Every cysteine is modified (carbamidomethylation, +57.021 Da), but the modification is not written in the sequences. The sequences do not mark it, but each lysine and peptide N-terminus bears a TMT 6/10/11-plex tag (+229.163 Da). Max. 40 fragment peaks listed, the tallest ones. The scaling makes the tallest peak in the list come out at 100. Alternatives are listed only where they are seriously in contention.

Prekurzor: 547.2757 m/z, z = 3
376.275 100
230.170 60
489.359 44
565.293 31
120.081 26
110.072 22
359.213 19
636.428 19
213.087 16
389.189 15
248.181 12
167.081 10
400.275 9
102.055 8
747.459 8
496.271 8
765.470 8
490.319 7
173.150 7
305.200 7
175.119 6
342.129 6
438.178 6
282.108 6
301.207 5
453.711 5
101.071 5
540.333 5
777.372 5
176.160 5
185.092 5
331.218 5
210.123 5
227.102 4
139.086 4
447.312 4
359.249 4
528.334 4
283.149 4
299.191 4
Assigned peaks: {"E immonium": 102.06, "H immonium": 110.07, "F immonium": 120.08, "PD-CO internal": 185.09, "PD internal": 213.09, "intact tag": 230.17, "b3-H3PO4++": 283.15, "a1+": 331.22, "PDE internal": 342.13, "b1+": 359.21, "y1-NH3+": 359.25, "y1+": 376.28, "b5-H3PO4++": 389.19, "b5++": 438.18, "b6-H3PO4++": 453.71, "y2+": 489.36, "b2+": 496.27, "b3-H3PO4+": 565.29, "y3+": 636.43, "y4-H2O+": 747.46, "y4+": 765.47, "b5-H3PO4+": 777.37}
Possible peptides: {"EHS[+79.9663]PDEFIK": "99%"}
Mods: phosphorylation on S3; Monoisotopic mass: 1638.8060 Da; Intensity explained: 80%; From protein: N-myc-interactor (NMI, Q13287); Position in protein: 14-22; Precursor neutral mass: 1638.805 Da

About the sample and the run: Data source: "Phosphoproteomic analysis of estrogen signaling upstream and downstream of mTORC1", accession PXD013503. Sampled organism(s): Homo sapiens. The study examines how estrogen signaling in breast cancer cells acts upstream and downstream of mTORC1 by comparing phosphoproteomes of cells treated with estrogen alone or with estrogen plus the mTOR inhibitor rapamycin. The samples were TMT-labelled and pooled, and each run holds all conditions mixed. Experimental condition: strain: MCF-7; material: cells; mixed conditions: estrogen; estrogen plus rapamycin. Instrument of acquisition: Q Exactive.